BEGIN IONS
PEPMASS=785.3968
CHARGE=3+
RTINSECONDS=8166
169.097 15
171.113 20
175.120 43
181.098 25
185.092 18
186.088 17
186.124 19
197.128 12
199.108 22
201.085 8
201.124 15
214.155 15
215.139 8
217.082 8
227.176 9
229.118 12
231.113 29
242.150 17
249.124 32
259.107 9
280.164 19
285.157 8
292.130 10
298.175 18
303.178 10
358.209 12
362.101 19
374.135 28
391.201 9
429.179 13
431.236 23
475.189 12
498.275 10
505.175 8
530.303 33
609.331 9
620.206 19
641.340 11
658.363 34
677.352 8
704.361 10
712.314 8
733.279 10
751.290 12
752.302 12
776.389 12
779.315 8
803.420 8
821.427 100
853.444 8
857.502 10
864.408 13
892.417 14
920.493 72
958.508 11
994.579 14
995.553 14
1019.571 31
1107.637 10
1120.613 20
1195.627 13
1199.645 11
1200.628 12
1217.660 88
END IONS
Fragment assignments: 175.120: y1 +R, 303.178: y2 +Q, 431.236: y3 +Q, 530.303: y4 +V, 658.363: y5 +Q, 821.427: y6 +Y, 920.493: y7 +V, 1019.571: y8 +V, 1120.613: y9 +T, 1217.660: y10 +P, 609.331: y10(2+), 751.290: b6, 641.340: y5-NH3, 1199.645: y10-H2O, 1200.628: y10-NH3, 259.107: b2-H2O, 374.135: b3-H2O, 505.175: b4-H2O, 620.206: b5-H2O, 733.279: b6-H2O, 249.124: a2, 169.097: AP internal, 171.113: PT-CO internal, 181.098: PT-H2O internal, 197.128: IT-H2O internal, 199.108: PT internal, 201.124: TV internal, 215.139: IT internal, 227.176: LI internal, 229.118: DL internal, 280.164: PTV-H2O internal, 292.130: YQ internal, 298.175: PTV internal, 362.101: DMD internal, 475.189: DMDL internal
Call: EFDMDLITTAPTVVYQVQQR (99%)
Modifications: none
Chemical formula: C104H164N26O34S
Theoretical neutral mass: 2353.1624 Da
Precursor mass error: +2.6 ppm
Bonds covered: 11 of 19
Protein match: Elongation factor 4 (lepA, Q1LKM8)
Residues: 358-377
Protein's organism: Cupriavidus metallidurans
Observed mass: 2353.169 Da

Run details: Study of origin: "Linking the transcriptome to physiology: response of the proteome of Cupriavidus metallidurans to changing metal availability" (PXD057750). The analysed material came from Cupriavidus metallidurans CH34. Sample details: medium: Tris-buffered mineral salt medium with sodium gluconate. Enzyme: trypsin. The fragmentation method was HCD, and the measurements were made on Orbitrap Exploris 480.